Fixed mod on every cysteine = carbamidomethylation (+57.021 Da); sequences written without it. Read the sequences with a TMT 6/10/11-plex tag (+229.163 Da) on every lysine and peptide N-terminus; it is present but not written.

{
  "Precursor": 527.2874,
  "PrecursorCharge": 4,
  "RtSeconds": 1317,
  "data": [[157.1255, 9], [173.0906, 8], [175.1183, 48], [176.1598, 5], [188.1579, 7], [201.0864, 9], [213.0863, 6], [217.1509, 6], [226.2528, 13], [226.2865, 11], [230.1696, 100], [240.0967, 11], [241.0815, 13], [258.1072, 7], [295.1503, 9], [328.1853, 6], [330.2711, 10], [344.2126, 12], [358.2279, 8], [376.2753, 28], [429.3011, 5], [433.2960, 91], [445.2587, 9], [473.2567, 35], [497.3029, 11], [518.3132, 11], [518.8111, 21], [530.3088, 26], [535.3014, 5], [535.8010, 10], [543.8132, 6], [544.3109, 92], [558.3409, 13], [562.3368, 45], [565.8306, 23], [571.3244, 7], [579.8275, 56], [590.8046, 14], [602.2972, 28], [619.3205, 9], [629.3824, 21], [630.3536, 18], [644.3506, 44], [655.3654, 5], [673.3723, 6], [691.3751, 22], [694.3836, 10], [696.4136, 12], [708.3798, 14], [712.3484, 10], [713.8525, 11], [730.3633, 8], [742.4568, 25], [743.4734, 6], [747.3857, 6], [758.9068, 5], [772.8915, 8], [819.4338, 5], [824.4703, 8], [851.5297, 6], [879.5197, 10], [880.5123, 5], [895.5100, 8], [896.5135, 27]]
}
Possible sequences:
  NEEQKAEQEEGK	near certain, 99%
PTMs: only the fixed ones; Elemental formula: C80[13C]12H151N20[15N]3O32; Precursor mass error: -0.2 ppm; Explained intensity: 60%; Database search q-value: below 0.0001; From protein: Pinin (PNN, Q9H307); Position in protein: 300-311; Organism: Homo sapiens; Order taken from the database: none
Ions assigned: {"173.0906": "int(AE-CO)", "201.0864": "int(AE)", "217.1509": "y2^2", "230.1696": "whole tag", "240.0967": "int(EQ-H2O)", "258.1072": "int(EQ)", "344.2126": "b1", "376.2753": "y1", "429.3011": "int(KA)", "433.2960": "y2", "445.2587": "a2", "473.2567": "b2", "535.3014": "b5-H2O^2", "535.8010": "b5-NH3^2", "544.3109": "b5^2", "558.3409": "int(KAE)", "562.3368": "y3", "579.8275": "b6^2", "602.2972": "b3", "644.3506": "b7^2", "673.3723": "y4-H2O", "691.3751": "y4", "708.3798": "b8^2", "712.3484": "b4-H2O", "730.3633": "b4", "772.8915": "b9^2", "819.4338": "y5"}

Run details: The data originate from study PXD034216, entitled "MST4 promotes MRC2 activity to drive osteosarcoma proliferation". This one is from Homo sapiens. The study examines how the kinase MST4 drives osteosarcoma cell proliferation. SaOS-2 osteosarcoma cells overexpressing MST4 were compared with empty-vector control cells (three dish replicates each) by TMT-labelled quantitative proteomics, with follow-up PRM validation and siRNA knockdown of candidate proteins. The sample: strain: SaOS-2; material: osteosarcoma cells; tmt mix: MST4 overexpression and empty vector control, three replicates each. Enzymatic digestion was performed using trypsin. The instrument was Orbitrap Fusion, and the fragmentation method was HCD.